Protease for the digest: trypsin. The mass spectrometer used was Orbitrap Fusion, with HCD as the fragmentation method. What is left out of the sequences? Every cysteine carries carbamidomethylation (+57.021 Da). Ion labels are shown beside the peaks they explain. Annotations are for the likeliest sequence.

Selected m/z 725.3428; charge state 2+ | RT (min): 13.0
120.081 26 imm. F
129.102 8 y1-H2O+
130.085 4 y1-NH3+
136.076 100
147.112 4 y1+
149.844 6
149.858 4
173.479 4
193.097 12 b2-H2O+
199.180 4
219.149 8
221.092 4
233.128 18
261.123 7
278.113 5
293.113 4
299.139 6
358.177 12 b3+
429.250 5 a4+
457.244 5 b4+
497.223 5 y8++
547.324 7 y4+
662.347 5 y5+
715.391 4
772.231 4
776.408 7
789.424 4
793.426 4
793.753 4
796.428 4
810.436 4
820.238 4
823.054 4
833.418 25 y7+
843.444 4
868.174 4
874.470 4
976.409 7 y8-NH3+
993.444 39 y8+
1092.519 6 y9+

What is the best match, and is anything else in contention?
* [Gln->pyro-Glu]-QVFVCGNDSK[GG]AK (99%)

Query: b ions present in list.
b3 and b4.

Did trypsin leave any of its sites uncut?
No missed cleavages.